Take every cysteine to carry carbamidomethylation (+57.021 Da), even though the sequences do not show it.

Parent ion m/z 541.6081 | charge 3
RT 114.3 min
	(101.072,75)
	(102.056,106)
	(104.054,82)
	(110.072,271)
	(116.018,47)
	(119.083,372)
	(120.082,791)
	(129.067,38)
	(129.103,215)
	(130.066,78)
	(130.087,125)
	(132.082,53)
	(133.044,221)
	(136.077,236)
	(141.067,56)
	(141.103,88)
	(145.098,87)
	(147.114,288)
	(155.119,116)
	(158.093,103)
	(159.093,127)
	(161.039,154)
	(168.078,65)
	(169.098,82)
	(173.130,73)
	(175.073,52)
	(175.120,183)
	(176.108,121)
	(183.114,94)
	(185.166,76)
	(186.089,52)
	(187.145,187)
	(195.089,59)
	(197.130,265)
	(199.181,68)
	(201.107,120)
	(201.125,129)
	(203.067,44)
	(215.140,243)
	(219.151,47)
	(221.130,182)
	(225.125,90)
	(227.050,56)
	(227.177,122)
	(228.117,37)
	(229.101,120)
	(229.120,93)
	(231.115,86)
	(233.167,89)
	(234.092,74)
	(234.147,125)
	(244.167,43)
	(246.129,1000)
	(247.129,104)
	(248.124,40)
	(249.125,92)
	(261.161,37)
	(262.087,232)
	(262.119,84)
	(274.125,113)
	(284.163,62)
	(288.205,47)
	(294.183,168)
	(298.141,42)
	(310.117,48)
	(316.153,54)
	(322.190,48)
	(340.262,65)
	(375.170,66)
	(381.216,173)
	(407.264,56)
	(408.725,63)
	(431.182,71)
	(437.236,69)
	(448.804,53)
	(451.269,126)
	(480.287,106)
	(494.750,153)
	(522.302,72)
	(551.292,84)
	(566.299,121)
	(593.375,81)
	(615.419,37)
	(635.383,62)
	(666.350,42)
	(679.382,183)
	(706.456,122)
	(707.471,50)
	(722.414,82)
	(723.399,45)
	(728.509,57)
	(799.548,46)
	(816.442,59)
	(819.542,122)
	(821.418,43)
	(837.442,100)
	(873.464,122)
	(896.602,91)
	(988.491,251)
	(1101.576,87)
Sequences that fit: {"CIFTLN(+0.98)GHLDYIR": "99%"}
Modified residues: deamidation on N6; Molecular formula: C73H111N19O21S; Matched intensity: 37%; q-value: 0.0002; Species: Candida albicans; Residues whose order the peaks leave open: C1-I2, F3-T4
Marked peaks:
110.072,Imm-H
120.082,Imm-F
133.044,a1
136.077,Imm-Y
158.093,y1-NH3
175.120,y1
246.129,a2
274.125,b2
288.205,y2
310.117,N(+0.98)GH internal
408.725,y6 2+
437.236,y7 2+
451.269,y3
494.750,y8 2+
551.292,y9 2+
566.299,y4
666.350,y11-H2O 2+
679.382,y5
816.442,y6
873.464,y7
988.491,y8
1101.576,y9

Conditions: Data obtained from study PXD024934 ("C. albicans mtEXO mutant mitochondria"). Sample origin: Candida albicans. Sample conditions: material: isolated mitochondria; extract: FASP trypsin digest. Proteins were subjected to digestion with trypsin. Note that the data were acquired on LTQ Orbitrap Elite with HCD fragmentation.